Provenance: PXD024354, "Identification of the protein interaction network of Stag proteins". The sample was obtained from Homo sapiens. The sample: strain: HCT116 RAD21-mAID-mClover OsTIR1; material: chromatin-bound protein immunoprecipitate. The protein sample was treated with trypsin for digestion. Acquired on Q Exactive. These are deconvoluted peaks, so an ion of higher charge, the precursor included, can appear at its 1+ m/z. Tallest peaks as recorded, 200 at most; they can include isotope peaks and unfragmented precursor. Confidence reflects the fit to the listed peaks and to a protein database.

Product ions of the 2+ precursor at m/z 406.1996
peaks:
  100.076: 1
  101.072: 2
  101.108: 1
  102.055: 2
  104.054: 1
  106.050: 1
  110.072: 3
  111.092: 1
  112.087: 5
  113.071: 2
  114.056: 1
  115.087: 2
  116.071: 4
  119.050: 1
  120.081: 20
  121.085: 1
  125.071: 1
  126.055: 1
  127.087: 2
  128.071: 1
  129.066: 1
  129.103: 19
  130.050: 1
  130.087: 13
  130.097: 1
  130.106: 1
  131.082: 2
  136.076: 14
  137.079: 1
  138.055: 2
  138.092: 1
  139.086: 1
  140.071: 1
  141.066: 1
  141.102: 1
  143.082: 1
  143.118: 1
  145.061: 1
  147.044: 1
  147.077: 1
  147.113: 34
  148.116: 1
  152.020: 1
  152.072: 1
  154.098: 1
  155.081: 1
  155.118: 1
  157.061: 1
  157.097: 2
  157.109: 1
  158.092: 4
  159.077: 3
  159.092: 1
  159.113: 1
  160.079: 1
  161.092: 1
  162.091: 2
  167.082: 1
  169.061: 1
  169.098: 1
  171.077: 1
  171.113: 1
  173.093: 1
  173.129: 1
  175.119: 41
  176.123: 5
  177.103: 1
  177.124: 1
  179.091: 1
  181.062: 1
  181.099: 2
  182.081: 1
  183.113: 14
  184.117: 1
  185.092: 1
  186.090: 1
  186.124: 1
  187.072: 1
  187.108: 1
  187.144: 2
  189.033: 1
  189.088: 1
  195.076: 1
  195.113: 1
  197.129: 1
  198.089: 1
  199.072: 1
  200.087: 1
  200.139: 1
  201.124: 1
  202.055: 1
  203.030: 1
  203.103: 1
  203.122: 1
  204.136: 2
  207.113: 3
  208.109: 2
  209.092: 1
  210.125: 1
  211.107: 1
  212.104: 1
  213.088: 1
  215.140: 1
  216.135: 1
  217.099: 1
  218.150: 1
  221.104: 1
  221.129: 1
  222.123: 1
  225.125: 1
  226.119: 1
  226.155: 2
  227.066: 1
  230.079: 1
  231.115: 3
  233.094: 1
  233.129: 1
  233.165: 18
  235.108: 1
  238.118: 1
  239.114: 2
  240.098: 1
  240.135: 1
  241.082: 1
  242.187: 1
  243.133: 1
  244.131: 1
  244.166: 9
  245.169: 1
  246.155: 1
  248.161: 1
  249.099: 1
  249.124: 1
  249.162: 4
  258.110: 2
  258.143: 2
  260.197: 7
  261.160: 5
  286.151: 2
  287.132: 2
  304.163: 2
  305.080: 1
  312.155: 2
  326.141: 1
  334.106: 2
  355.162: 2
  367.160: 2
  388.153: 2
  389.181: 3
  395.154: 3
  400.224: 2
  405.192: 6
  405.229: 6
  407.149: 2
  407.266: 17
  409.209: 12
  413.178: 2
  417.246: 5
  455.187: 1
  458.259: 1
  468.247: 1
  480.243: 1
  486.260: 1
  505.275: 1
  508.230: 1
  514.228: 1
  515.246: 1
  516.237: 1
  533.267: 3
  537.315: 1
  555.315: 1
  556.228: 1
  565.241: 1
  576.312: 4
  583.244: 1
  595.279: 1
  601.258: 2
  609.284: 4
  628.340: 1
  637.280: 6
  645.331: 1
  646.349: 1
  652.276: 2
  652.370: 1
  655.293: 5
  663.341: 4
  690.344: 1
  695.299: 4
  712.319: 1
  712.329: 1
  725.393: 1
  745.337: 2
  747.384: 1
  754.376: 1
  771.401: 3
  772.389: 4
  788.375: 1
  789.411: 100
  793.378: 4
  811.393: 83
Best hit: VGSEIER, carrying a sodium ion in place of a proton (+21.982 Da) at an undetermined site
Est. probability: 90%
Alternative assignments: n/a
Source protein: Heterogeneous nuclear ribonucleoprotein M (HNRNPM, P52272)
Identified fragments: 175.119 y1, 304.163 y2, 417.246 y3, 712.319 y6, 157.097 b2, 244.131 b3, 395.154 b4, 637.280 b6, 157.109 y1-18, 158.092 y1-17, 286.151 y2-18, 287.132 y2-17, 400.224 y3-17, 695.299 y6-17, 139.086 b2-18, 226.119 b3-18, 129.103 a2, 216.135 a3, 367.160 a4, 609.284 a6, 811.393 precursor, 102.055 imm E, 112.087 imm R-17, 176.123 y1 13C